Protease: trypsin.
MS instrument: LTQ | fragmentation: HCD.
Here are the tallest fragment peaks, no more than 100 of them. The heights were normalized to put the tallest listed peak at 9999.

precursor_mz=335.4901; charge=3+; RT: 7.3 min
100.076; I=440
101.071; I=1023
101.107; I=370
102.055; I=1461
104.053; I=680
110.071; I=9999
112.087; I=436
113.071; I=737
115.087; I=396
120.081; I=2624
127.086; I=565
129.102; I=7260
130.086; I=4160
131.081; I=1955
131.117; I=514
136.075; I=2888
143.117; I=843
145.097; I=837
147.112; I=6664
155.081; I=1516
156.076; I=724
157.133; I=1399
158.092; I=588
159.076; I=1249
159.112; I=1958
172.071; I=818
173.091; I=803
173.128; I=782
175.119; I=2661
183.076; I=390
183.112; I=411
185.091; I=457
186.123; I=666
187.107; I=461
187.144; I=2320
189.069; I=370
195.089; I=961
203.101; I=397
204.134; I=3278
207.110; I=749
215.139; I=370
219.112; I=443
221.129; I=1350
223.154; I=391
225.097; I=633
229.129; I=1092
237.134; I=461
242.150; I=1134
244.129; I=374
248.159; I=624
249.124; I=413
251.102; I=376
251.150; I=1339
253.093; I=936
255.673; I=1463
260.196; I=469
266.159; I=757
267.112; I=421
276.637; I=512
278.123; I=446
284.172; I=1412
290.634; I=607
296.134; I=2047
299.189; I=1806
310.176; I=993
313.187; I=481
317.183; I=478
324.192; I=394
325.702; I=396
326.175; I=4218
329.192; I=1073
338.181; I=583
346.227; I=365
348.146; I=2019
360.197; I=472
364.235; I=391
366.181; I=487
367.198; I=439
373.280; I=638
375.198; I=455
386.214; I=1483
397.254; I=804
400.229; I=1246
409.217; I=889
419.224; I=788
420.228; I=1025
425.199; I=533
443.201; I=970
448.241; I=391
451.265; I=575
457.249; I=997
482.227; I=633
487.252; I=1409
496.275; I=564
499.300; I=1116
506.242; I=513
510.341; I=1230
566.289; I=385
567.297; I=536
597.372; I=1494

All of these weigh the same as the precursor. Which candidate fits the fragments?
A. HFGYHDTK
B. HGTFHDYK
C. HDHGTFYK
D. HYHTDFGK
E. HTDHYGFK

B fits best. b and y ions matched in the spectrum: 2 for A, 8 for B, 6 for C, 2 for D and 1 for E.

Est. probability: 0.98
Peak identities: 147.11 = y1+ | 310.18 = y2+ | 425.20 = y3+ | 195.09 = b2+ | 296.13 = b3+ | 443.20 = b4+ | 290.63 = b5++ | 348.15 = b6++ | 129.10 = y1-H2O+ | 130.09 = y1-NH3+ | 278.12 = b3-H2O+ | 101.11 = immonium K | 110.07 = immonium H | 120.08 = immonium F | 136.08 = immonium Y